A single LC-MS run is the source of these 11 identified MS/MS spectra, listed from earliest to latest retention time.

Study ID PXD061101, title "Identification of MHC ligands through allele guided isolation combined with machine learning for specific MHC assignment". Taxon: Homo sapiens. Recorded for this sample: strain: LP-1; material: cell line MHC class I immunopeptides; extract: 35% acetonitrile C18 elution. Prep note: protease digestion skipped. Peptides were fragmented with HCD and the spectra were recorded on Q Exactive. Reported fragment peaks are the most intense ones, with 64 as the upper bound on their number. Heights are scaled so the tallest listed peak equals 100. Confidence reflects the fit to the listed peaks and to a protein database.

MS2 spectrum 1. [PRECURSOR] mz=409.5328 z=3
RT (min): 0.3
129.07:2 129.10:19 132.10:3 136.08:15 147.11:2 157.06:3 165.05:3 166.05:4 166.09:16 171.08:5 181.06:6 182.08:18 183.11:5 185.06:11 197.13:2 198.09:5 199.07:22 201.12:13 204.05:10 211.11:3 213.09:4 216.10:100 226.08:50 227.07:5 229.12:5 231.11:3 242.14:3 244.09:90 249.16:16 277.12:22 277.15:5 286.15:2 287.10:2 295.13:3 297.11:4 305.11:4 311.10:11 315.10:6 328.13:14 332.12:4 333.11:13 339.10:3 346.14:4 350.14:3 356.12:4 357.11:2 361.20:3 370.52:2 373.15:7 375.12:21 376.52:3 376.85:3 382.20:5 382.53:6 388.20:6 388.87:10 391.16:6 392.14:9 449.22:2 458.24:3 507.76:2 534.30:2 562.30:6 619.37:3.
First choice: ERYLKQNEM(+15.99) (confidence 0.90)
Calculated mass: 1225.5761 Da; Bonds covered: 4 of 8; Protein match: Methylcytosine dioxygenase TET2 (TET2, Q6N021); Species: Homo sapiens
Peak annotations:
m/z 136.08: imm Y
m/z 562.30: b4
m/z 388.20: precursor-CH4SO+++
m/z 166.05: y1
m/z 458.24: b7-NH3++
m/z 449.22: b3
m/z 286.15: b2
m/z 534.30: a4

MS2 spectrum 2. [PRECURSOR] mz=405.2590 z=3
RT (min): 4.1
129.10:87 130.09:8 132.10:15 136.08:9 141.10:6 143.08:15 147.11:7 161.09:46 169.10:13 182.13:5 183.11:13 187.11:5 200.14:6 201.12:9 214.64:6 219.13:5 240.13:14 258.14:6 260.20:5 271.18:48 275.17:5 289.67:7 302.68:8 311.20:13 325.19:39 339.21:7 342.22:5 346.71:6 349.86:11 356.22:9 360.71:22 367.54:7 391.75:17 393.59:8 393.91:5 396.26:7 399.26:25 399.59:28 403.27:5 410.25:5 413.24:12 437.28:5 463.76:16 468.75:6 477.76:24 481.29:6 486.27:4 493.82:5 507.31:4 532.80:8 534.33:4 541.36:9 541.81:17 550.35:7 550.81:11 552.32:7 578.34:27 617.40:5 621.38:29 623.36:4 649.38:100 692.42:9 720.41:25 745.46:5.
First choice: QVLKQTLKQK (confidence 0.90)
Calculated mass: 1212.7554 Da; Bonds covered: 7 of 9; Protein match: Cytohesin-interacting protein (CYTIP, O60759); Species: Homo sapiens
Peak annotations:
m/z 129.10: y1-H2O
m/z 399.59: precursor-H2O+++ isotope
m/z 399.26: precursor-H2O+++
m/z 130.09: y1-NH3
m/z 147.11: y1
m/z 200.14: a2
m/z 258.14: y2-NH3
m/z 437.28: y7++
m/z 617.40: y5
m/z 403.27: y3
m/z 493.82: y8++
m/z 275.17: y2
m/z 745.46: y6
m/z 534.33: b9++

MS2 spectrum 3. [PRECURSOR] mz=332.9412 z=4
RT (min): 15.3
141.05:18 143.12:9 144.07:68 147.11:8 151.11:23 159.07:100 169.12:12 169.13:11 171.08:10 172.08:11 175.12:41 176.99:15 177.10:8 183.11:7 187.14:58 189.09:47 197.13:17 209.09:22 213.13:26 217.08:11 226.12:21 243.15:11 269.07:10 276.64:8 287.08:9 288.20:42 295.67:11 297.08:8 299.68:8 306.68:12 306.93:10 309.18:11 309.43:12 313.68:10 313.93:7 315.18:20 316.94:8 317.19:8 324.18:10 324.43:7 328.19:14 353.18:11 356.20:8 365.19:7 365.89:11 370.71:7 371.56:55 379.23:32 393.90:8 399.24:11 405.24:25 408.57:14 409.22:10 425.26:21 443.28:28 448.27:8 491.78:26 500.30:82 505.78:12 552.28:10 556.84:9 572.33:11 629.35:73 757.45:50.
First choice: DTINKKGFHIR (confidence 0.99)
Calculated mass: 1327.7361 Da; Bonds covered: 10 of 10; Protein match: Tolloid-like protein 1 (TLL1, O43897); Species: Homo sapiens
Peak annotations:
m/z 500.30: y8++
m/z 629.35: y5
m/z 371.56: y9+++
m/z 757.45: y6
m/z 189.09: a2
m/z 288.20: y2
m/z 175.12: y1
m/z 379.23: y6++
m/z 443.28: y7++
m/z 491.78: y8-NH3++
m/z 213.13: y3++
m/z 405.24: y10+++
m/z 425.26: y3
m/z 315.18: y5++
m/z 217.08: b2
m/z 243.15: int(NK)
m/z 572.33: y4
m/z 556.84: y9++
m/z 370.71: y6-NH3++

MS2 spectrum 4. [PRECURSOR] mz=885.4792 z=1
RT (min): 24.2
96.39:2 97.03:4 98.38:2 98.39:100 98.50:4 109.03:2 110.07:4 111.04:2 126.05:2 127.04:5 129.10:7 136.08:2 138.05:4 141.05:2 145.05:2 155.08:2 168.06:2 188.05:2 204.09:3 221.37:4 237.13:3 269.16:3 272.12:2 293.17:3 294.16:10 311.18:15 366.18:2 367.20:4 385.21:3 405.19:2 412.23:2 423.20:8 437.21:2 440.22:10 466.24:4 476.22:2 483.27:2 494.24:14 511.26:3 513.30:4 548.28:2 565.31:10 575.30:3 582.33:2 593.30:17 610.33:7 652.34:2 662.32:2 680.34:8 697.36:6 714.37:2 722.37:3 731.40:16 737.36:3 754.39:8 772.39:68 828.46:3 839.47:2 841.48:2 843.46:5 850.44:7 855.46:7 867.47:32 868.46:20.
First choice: GPREAVSGL (confidence 0.99)
Calculated mass: 884.4716 Da; Bonds covered: 8 of 8; Protein match: Transmembrane protein 39B (TMEM39B, Q9GZU3); Species: Homo sapiens
Peak annotations:
m/z 867.47: precursor-H2O
m/z 868.46: precursor-NH3
m/z 593.30: b6-NH3
m/z 731.40: y7
m/z 311.18: b3
m/z 494.24: b5-NH3
m/z 440.22: b4
m/z 754.39: b8
m/z 680.34: b7-NH3
m/z 423.20: b4-NH3
m/z 610.33: b6
m/z 697.36: b7
m/z 511.26: b5
m/z 828.46: y8
m/z 737.36: b8-NH3
m/z 582.33: a6
m/z 412.23: a4
m/z 714.37: y7-NH3
m/z 483.27: a5
m/z 155.08: b2

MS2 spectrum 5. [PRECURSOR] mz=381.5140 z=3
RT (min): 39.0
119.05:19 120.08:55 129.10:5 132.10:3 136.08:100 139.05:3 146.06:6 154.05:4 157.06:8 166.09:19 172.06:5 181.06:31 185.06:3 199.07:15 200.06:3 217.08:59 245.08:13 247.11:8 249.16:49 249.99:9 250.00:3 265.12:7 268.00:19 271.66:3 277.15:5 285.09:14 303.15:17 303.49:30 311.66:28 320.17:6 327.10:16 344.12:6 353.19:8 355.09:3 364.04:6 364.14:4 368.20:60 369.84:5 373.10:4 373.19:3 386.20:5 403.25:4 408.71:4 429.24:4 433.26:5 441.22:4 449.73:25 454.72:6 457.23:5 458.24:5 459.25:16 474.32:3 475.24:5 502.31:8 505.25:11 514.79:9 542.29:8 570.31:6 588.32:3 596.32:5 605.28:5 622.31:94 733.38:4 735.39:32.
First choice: DEYIYRHF (confidence 0.99)
Calculated mass: 1141.5193 Da; Bonds covered: 6 of 7; Protein match: Cell cycle progression protein 1 (CCPG1, Q9ULG6); Species: Homo sapiens
Peak annotations:
m/z 136.08: imm Y
m/z 622.31: y4
m/z 368.20: y5++
m/z 217.08: a2
m/z 120.08: imm F
m/z 249.16: int(YI-CO)
m/z 735.39: y5
m/z 311.66: y4++
m/z 449.73: y6++
m/z 166.09: y1
m/z 303.15: y2
m/z 459.25: y3
m/z 245.08: b2
m/z 505.25: y7-H2O++
m/z 320.17: int(YR)
m/z 570.31: int(IYRH)
m/z 457.23: int(YRH)
m/z 277.15: int(YI)
m/z 433.26: int(IYR)
m/z 596.32: int(YIYR)
m/z 605.28: y4-NH3
m/z 441.22: y6-NH3++

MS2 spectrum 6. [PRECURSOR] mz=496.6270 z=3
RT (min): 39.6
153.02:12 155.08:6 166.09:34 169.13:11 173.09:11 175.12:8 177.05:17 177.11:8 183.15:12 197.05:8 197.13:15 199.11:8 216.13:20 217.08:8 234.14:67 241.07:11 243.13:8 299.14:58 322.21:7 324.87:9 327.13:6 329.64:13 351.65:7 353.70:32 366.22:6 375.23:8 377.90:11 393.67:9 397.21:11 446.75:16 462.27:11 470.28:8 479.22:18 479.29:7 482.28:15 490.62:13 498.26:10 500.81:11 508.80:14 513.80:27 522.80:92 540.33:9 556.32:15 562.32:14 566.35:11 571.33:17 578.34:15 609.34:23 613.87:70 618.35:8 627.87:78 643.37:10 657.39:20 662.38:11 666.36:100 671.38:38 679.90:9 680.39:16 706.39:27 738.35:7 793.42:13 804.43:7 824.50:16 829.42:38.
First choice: RIRSFPLSSPISK (confidence 0.99)
Calculated mass: 1486.8620 Da; Bonds covered: 6 of 12; Protein match: Midasin (MDN1, Q9NU22); Species: Homo sapiens
Peak annotations:
m/z 522.80: b9++
m/z 627.87: b11++
m/z 234.14: y2
m/z 671.38: b12++
m/z 513.80: b9-H2O++
m/z 216.13: y2-H2O
m/z 657.39: y12-H2O++
m/z 571.33: b10++
m/z 562.32: b10-H2O++
m/z 490.62: precursor-H2O+++
m/z 662.38: b12-H2O++
m/z 643.37: b5-NH3
m/z 470.28: b8-H2O++
m/z 618.35: y6
m/z 366.22: y7++

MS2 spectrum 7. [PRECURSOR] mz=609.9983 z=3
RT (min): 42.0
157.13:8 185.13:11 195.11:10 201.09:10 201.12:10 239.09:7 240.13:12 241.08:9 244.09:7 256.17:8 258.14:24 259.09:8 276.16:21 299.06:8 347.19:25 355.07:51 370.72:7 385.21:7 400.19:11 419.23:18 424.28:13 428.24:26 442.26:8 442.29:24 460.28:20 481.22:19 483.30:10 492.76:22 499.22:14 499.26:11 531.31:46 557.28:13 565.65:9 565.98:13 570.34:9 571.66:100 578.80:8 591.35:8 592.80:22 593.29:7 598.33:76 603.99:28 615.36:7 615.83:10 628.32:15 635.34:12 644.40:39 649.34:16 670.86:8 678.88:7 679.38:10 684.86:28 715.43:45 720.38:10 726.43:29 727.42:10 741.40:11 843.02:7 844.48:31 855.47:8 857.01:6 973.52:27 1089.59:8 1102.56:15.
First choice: DQRVVKEEEAIALAEK (confidence 0.99)
Calculated mass: 1826.9738 Da; Bonds covered: 14 of 15; Protein match: Ras-related protein Rab-27A (RAB27A, P51159); Species: Homo sapiens
Peak annotations:
m/z 571.66: y15+++
m/z 598.33: b5
m/z 531.31: y5
m/z 715.43: y7
m/z 644.40: y6
m/z 844.48: y8
m/z 726.43: b6
m/z 603.99: precursor-H2O+++
m/z 684.86: b12++
m/z 973.52: y9
m/z 428.24: b7++
m/z 347.19: y3
m/z 258.14: y2-H2O
m/z 592.80: b10++
m/z 492.76: b8++
m/z 276.16: y2
m/z 460.28: y4
m/z 419.23: b7-H2O++
m/z 649.34: b11++
m/z 1102.56: y10
m/z 557.28: b9++
m/z 499.26: b4
m/z 185.13: int(AI)
m/z 741.40: b13++
m/z 400.19: b3
m/z 615.83: y11++
m/z 483.30: int(QRVV)
m/z 201.09: int(EA)
m/z 241.08: int(EE-H2O)
m/z 570.34: a5
m/z 259.09: int(EE)
m/z 157.13: int(AI-CO)
m/z 855.47: b7
m/z 256.17: int(AIA)
m/z 385.21: int(EAIA)
m/z 244.09: b2

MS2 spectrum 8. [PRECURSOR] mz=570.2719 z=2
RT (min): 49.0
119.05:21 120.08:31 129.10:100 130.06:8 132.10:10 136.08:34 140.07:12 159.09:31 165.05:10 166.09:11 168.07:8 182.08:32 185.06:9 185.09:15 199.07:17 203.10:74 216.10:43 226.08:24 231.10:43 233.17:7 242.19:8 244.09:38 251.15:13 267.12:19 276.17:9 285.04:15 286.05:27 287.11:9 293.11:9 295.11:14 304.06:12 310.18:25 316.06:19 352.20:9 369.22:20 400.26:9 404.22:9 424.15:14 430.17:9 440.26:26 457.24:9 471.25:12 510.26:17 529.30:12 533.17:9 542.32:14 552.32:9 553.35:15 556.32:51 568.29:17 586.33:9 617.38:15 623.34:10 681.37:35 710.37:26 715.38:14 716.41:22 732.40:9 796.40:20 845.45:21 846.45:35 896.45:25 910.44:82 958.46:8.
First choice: NEWSLKAEY (confidence 0.99)
Calculated mass: 1138.5295 Da; Bonds covered: 5 of 8; Protein match: Autophagy-related protein 9A (ATG9A, Q7Z3C6); Species: Homo sapiens
Peak annotations:
m/z 216.10: a2
m/z 244.09: b2
m/z 136.08: imm Y
m/z 182.08: y1
m/z 159.09: imm W
m/z 710.37: y6
m/z 896.45: y7
m/z 226.08: b2-H2O
m/z 510.26: y4
m/z 623.34: y5
m/z 430.17: b3
m/z 400.26: int(SLKA)
m/z 293.11: y2-H2O
m/z 958.46: b8
Apparently also in the isolation window: TENDIRVM(+15.99)F/2 at m/z 570.77, with y1 166.09, b2 231.10, y4 568.29, y5 681.37, y6 796.40, y7 910.44

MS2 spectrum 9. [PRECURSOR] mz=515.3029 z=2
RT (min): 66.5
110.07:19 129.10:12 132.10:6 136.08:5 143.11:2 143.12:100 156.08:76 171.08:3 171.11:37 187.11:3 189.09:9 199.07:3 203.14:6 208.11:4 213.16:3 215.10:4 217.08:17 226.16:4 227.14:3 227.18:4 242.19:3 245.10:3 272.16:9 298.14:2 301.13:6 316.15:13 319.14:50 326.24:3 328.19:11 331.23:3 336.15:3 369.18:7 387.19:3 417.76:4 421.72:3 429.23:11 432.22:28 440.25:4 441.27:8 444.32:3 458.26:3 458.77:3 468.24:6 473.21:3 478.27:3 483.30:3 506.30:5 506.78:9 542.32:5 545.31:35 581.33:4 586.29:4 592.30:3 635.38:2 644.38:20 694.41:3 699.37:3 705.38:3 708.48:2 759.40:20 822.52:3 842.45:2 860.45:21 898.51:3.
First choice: M(+15.99)PDIIIKAL (confidence 0.90)
Calculated mass: 1028.5940 Da; Bonds covered: 6 of 8; Protein match: Tuberin (TSC2, P49815); Species: Homo sapiens
Peak annotations:
m/z 132.10: y1
m/z 203.14: y2
m/z 506.30: precursor-H2O++
m/z 586.29: b5
m/z 483.30: precursor-CH4SO++
m/z 331.23: y3
m/z 898.51: b8
m/z 444.32: y4
m/z 699.37: b6
m/z 473.21: b4
m/z 245.10: b2
m/z 635.38: b6-CH4SO
Apparently also in the isolation window: GLTDVILYH/2 at m/z 515.78, with y1 156.08, b2 171.11, b3 272.16, y2 319.14, b4 387.19, y3 432.22, y4 545.31, y5 644.38, y6 759.40, y7 860.45

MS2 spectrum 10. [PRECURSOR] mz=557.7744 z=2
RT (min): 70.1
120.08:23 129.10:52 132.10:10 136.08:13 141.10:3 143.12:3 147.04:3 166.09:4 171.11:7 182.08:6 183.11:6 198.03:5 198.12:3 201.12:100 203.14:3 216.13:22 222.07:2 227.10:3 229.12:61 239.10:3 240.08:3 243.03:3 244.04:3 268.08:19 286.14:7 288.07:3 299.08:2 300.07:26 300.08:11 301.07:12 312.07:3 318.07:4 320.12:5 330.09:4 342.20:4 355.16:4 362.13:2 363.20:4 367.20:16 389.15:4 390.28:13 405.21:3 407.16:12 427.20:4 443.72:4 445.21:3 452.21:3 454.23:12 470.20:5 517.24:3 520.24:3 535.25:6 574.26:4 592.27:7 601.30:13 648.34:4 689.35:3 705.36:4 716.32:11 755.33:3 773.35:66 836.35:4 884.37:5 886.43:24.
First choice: DLIGDFSKGY (confidence 0.99)
Calculated mass: 1113.5342 Da; Bonds covered: 8 of 9; Protein match: M-phase inducer phosphatase 1 (CDC25A, P30304); Species: Homo sapiens
Peak annotations:
m/z 201.12: a2
m/z 773.35: y7
m/z 229.12: b2
m/z 886.43: y8
m/z 120.08: imm F
m/z 216.13: int(SK)
m/z 367.20: y3
m/z 601.30: y5
m/z 136.08: imm Y
m/z 454.23: y4
m/z 407.16: int(GDFS)
m/z 716.32: y6
m/z 171.11: int(IG)
m/z 286.14: int(IGD)
m/z 182.08: y1
m/z 320.12: int(GDF)
m/z 363.20: int(FSK)
m/z 443.72: y8++
m/z 342.20: b3
m/z 755.33: y7-H2O
m/z 239.10: y2
m/z 198.12: int(SK-H2O)
m/z 143.12: int(IG-CO)

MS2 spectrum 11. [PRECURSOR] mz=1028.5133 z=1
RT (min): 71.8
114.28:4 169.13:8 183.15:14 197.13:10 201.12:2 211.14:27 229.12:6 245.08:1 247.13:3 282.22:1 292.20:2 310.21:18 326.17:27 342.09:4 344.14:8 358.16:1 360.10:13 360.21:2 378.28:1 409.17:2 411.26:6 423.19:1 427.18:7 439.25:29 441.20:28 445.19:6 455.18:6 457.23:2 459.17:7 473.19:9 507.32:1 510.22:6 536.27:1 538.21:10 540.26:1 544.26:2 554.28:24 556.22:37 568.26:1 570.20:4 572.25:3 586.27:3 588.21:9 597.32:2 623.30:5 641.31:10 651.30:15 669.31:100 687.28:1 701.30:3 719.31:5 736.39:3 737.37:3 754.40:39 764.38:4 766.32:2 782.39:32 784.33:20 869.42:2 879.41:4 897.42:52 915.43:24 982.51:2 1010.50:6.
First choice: LPVEDDIDL (confidence 0.99)
Calculated mass: 1027.5074 Da; Bonds covered: 8 of 8; Protein match: Protein disulfide-isomerase A6 (PDIA6, Q15084); Species: Homo sapiens
Peak annotations:
m/z 669.31: b6
m/z 897.42: b8
m/z 754.40: a7
m/z 556.22: int(PVEDD)
m/z 782.39: b7
m/z 439.25: b4
m/z 441.20: int(PVED)
m/z 326.17: int(PVE)
m/z 211.14: b2
m/z 915.43: y8
m/z 554.28: b5
m/z 310.21: b3
m/z 651.30: b6-H2O
m/z 183.15: a2
m/z 360.10: int(EDD)
m/z 197.13: int(PV)
m/z 641.31: a6
m/z 473.19: int(EDDI)
m/z 169.13: int(PV-CO)
m/z 344.14: int(VED)
m/z 459.17: int(VEDD)
m/z 411.26: a4
m/z 1010.50: precursor-H2O
m/z 229.12: y2-H2O
m/z 719.31: y6
m/z 764.38: b7-H2O
m/z 342.09: int(EDD-H2O)
m/z 879.41: b8-H2O
m/z 247.13: y2
m/z 572.25: y5-H2O
m/z 701.30: y6-H2O
m/z 457.23: y4-H2O
m/z 869.42: a8
m/z 360.21: y3
m/z 245.08: int(ED)
m/z 282.22: a3
m/z 536.27: b5-H2O